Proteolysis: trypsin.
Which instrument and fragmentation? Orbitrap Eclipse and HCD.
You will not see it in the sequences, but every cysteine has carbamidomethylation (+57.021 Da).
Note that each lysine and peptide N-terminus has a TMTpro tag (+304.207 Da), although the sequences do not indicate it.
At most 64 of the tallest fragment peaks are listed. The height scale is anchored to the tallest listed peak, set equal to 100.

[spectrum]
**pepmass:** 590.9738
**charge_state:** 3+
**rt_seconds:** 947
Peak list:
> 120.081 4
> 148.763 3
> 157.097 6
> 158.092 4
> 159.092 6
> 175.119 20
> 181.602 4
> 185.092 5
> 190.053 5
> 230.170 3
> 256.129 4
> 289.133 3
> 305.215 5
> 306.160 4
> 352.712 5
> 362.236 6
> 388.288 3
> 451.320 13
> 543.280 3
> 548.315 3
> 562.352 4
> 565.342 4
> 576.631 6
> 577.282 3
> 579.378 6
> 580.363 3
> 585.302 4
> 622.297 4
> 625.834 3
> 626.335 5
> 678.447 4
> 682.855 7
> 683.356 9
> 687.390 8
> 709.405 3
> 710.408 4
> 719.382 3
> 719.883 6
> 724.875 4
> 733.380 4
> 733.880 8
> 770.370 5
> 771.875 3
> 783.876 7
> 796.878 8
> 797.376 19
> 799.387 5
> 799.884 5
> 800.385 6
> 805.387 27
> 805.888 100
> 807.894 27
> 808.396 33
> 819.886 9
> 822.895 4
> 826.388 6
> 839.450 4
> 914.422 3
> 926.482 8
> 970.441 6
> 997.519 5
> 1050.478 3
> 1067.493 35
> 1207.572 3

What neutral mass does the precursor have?
(m/z − 1.00728) × 3 = 1769.900 Da.

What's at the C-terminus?
Arginine, i.e. R.

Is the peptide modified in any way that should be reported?
None.

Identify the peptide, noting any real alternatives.
GWRPGSGFTNTMR, 99%

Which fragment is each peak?
immonium F 120.081, y1-NH3 158.092, immonium W 159.092, y1 175.119, y2-NH3 289.133, intact tag 305.215, y2 306.160, b3^2+ 352.712, b1 362.236, b2 548.315, parent-NH3^3+ 585.302, y5 622.297, b9^2+ 625.834, b9^2+ M+1 626.335, b10^2+ 682.855, b10^2+ M+1 683.356, b3-NH3 687.390, b11^2+ 733.380, y7 826.388, y9 970.441, y10 1067.493

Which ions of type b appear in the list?
b1, b2, b3, b9, b10 and b11.

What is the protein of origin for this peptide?
Pyruvate kinase PKM (Pkm, P52480), residues 514 to 526.

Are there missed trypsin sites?
Count: 0.